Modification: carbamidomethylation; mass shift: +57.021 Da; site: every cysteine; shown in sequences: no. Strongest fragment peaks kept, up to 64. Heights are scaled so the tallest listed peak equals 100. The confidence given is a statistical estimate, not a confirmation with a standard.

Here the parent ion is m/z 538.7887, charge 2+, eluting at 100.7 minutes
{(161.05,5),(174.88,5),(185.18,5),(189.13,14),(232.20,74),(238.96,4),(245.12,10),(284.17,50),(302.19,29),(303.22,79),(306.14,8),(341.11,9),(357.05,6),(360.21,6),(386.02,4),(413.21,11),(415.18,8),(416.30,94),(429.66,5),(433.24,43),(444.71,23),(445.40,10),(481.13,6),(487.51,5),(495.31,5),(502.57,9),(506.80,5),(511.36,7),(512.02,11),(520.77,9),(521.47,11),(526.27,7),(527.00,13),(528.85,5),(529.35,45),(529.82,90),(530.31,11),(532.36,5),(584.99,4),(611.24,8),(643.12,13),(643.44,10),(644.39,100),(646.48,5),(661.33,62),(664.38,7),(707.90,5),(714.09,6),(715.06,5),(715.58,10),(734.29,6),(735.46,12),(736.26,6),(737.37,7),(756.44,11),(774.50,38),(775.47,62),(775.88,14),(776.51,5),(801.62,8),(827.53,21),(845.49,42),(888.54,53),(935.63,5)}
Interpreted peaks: y6 at 644.39, y4 at 416.30, p-H2O^2 at 529.82, y3 at 303.22, y2 at 232.20, y7 at 775.47, b6 at 661.33, y8 at 888.54, b3-H2O at 284.17, y5 at 529.35, b4 at 433.24, b8 at 845.49, b7 at 774.50, b3 at 302.19, y8^2 at 444.71, b8-H2O at 827.53, b2 at 189.13, b7-H2O at 756.44, b6-H2O at 643.44, b4-H2O at 415.18, y5-H2O at 511.36, a2 at 161.05, y9^2 at 495.31
ID: STLMDIIAGR
Conf.: very high
Mods: none; Formula: C45H81N13O15S; Error: -6.2 ppm; Bond coverage: 8 of 9; Source protein: ABC transporter domain-containing protein (AB1Y20_010680, A0AB34IP90); Organism: Prymnesium parvum; Residues the ladder does not order: G9-R10

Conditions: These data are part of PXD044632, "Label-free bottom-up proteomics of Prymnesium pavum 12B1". Sample origin: Prymnesium parvum. The digesting enzyme was trypsin. The mass spectrometer used was Orbitrap Fusion, with CID as the fragmentation method. The fragment scans are low resolution (about ±0.5 m/z).